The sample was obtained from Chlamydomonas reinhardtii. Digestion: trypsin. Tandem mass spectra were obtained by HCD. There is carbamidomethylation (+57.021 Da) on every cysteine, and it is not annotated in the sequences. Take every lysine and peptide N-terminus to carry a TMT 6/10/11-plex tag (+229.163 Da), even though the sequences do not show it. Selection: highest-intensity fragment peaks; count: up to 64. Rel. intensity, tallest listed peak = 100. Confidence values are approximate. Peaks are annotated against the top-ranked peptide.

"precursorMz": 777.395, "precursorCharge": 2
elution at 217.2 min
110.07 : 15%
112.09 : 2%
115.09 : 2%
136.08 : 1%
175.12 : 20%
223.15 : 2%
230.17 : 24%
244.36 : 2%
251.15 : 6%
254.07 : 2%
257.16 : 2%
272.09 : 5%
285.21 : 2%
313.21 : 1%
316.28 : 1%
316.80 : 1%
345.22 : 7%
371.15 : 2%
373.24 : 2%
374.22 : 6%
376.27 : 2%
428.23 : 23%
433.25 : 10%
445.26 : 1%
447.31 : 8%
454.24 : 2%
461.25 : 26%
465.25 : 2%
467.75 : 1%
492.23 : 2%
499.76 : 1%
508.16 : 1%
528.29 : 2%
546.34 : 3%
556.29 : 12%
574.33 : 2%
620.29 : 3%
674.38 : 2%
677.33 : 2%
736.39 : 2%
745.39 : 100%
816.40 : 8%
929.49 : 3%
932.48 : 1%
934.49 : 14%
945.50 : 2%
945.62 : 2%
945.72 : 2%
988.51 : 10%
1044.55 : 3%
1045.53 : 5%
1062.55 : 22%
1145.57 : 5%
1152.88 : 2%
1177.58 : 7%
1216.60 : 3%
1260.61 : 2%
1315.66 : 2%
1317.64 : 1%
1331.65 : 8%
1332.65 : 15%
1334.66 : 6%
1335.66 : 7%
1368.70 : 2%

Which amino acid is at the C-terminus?
Arginine [R].

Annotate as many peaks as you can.
175.12 y(1) +R | 345.22 y(3) +AV | 674.38 y(6) +LSE | 934.49 y(8) +PY | 467.75 y(8) 2+ | 1062.55 y(9) +Q | 1177.58 y(10) +D | 492.23 b(2) +M(+15.99)D | 620.29 b(3) +Q | 257.16 y(2)-NH3 | 1044.55 y(9)-H2O | 1045.53 y(9)-NH3 | 428.23 b(2)-CH4SO | 556.29 b(3)-CH4SO | 816.40 b(5)-CH4SO | 929.49 b(6)-CH4SO | 1145.57 b(8)-CH4SO | 1216.60 b(9)-CH4SO | 745.39 precursor-CH4SO 2+ | 112.09 imm(R-NH3) | 136.08 imm(Y) | 230.17 cleaved tag

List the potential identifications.
M(+15.99)DQPYLSEAVR
ID confidence: firm

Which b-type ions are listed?
b2 and b3.